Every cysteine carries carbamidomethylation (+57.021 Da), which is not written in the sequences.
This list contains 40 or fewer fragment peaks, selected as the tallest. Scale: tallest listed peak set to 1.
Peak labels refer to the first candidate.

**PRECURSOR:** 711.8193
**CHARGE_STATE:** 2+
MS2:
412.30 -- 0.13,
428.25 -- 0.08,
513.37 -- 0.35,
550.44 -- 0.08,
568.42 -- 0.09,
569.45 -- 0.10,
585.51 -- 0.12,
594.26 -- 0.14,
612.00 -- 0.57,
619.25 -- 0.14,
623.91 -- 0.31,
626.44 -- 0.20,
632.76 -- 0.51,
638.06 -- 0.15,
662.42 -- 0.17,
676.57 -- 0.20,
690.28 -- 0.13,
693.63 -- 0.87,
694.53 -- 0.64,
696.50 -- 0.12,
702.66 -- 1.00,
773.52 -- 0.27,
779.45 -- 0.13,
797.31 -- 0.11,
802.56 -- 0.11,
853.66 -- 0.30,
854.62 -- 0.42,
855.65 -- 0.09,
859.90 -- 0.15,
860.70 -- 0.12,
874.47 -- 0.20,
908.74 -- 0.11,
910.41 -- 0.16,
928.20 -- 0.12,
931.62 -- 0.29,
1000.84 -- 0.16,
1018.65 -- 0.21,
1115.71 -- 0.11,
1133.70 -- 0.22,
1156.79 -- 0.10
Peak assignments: 513.37: y4; 626.44: y5; 773.52: y6; 874.47: y7; 931.62: y8; 1018.65: y9; 1133.70: y10; 632.76: y11^2+; 797.31: b8; 910.41: b9; 623.91: y11-H2O^2+; 779.45: b8-H2O; 702.66: precursor-H2O^2+
Proposed sequence: SAMDSGTFIDNEK[Label:13C(6)15N(2)] (prob. 0.99)
Modifications: a heavy SILAC label on K13
Molecular formula: C52[13C]6H91N13[15N]2O24S
Calculated mass: 1421.6224 Da
Precursor error: +1.2 ppm
From protein: Mannosyl-glycoprotein endo-beta-N-acetylglucosamidase (NWMN_1667, A0A0H3KH72)
Residues: 86-98
Species: Staphylococcus aureus
Measured neutral mass: 1421.624 Da
Order taken from the database: S1-A2, D10-K13

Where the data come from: Species of origin: Staphylococcus aureus subsp. aureus str. Newman. The sample: strain: Newman; material: cells; medium: chemically defined medium without methionine; treatment: methionine addition after methionine deprivation; dose: 10 mM methionine. Proteins were digested with trypsin. Fragment m/z values are accurate only to about 0.5.